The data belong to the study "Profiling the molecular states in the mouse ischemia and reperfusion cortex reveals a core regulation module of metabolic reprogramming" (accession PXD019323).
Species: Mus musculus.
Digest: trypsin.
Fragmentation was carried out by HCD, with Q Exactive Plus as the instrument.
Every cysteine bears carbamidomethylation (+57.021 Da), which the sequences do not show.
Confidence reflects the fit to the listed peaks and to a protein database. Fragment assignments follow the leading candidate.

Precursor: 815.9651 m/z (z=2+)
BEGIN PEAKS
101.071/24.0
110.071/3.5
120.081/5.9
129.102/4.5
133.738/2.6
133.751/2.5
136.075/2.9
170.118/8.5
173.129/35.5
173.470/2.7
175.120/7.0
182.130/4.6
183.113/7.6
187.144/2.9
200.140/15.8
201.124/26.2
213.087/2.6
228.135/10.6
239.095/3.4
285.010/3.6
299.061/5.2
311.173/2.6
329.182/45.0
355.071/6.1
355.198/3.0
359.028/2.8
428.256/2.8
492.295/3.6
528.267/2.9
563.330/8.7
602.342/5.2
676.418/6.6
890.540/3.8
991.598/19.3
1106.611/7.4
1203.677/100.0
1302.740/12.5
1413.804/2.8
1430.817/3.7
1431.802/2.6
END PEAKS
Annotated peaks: 175.120 is y1, 492.295 is y4, 563.330 is y5, 676.418 is y6, 890.540 is y7, 991.598 is y8, 1106.611 is y9, 1203.677 is y10, 602.342 is y10 2+, 1302.740 is y11, 1430.817 is y12, 201.124 is b2, 329.182 is b3, 428.256 is b4, 183.113 is b2-H2O, 311.173 is b3-H2O, 173.129 is a2, 200.140 is internal-VQ-CO, 213.087 is internal-PD, 228.135 is internal-VQ, 528.267 is internal-PDTK[hydroxyisobutyryl], 101.071 is immonium Q, 120.081 is immonium F
Possible peptides:
1) TVQVPDTK[hydroxyisobutyryl]LAGFLR (strong)
Modified residues: hydroxyisobutyrylation on K8
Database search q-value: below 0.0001
Source protein: Brefeldin A-inhibited guanine nucleotide-exchange protein 3 (Arfgef3, Q3UGY8)
Species: Mus musculus
Residues whose order the peaks leave open: T1-V2, G11-L13